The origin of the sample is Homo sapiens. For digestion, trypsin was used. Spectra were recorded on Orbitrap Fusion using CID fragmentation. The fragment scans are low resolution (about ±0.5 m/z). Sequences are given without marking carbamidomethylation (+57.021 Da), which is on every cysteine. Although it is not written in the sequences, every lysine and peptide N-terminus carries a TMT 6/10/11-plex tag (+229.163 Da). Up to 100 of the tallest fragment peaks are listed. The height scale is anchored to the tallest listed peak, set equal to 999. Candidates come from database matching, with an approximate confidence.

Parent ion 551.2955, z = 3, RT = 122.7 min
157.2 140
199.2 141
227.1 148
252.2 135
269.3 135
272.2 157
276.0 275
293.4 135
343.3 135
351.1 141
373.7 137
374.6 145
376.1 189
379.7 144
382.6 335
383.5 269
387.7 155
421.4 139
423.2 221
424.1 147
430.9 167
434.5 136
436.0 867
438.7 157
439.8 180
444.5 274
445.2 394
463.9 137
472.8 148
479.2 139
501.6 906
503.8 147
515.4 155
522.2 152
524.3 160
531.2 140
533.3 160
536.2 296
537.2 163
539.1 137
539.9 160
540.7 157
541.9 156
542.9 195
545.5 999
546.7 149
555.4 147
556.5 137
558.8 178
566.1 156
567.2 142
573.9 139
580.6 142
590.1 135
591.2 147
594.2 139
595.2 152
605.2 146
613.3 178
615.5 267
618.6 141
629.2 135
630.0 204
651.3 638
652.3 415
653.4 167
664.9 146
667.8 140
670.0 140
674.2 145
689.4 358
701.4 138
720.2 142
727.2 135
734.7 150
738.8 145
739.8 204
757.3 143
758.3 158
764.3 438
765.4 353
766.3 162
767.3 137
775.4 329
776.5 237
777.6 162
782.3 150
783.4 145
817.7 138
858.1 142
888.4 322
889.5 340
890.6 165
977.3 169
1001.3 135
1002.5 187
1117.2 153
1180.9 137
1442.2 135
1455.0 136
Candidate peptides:
  LSDETLIDIM[Oxidation]TR, confident, 99%
Calculated mass: 1650.8701 Da
Matched intensity: 33%
Bonds covered: 8 of 11
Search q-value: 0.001
Observed mass: 1650.865 Da
Residues the ladder does not order: S2-E4, T11-R12
Peak annotations:
276.0 → y2
423.2 → y3
536.2 → y4
651.3 → y5
764.3 → y6
382.6 → y6^2
343.3 → b1
674.2 → b4
775.4 → b5
888.4 → b6
445.2 → b6^2
501.6 → b7^2
558.8 → b8^2
615.5 → b9^2
436.0 → b6-H2O^2
545.5 → parent-H2O^3